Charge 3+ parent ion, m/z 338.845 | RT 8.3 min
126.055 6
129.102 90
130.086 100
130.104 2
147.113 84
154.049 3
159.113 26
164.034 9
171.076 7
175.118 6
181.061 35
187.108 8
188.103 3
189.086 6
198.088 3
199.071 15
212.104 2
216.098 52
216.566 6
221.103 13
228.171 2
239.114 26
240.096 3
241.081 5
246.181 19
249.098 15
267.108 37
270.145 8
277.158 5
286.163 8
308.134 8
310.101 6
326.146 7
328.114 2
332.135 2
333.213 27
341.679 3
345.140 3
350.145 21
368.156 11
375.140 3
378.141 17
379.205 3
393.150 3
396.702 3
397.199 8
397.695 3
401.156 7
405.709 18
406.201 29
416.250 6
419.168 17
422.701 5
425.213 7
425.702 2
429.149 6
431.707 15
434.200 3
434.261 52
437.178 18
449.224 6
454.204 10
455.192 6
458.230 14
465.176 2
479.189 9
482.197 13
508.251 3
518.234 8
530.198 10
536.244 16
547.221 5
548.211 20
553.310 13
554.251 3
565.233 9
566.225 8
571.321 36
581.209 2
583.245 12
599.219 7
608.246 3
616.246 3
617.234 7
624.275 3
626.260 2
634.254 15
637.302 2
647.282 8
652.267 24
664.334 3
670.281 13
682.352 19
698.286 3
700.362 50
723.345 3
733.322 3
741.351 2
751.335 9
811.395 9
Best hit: VSQEHTSVK
Conf.: high
Modified residues: none
Monoisotopic mass: 1013.5142 Da
Bond coverage: 8 of 8
Measured neutral mass: 1013.513 Da
Order not fixed by the main ion series: none
Peak identities:
147.113,y1
246.181,y2
333.213,y3
434.261,y4
571.321,y5
286.163,y5(2+)
700.362,y6
458.230,y8(2+)
187.108,b2
129.102,y1-18
130.086,y1-17
228.171,y2-18
416.250,y4-18
553.310,y5-18
277.158,y5-18(2+)
682.352,y6-18
341.679,y6-18(2+)
811.395,y7-17
405.709,y7-18(2+)
406.201,y7-17(2+)
449.224,y8-18(2+)
751.335,b7-18
425.702,b8-18(2+)
159.113,a2
171.076,internal TS-18
188.103,internal SQ-28
189.086,internal TS
198.088,internal SQ-18
216.098,internal SQ
221.103,internal HT-18
239.114,internal HT
249.098,internal EH-18
267.108,internal EH
308.134,internal HTS-18
326.146,internal HTS
345.140,internal SQE
350.145,internal EHT-18
368.156,internal EHT
425.213,internal HTSV
455.192,internal EHTS
482.197,internal SQEH
130.104,y1-18 M+1

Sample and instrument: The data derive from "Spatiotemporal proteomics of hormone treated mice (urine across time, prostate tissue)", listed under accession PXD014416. Sample origin: Mus musculus. Sample details: material: prostate; treatment: untreated; time: 8 weeks. Proteolysis: trypsin. Spectra from Q Exactive, fragmentation method HCD.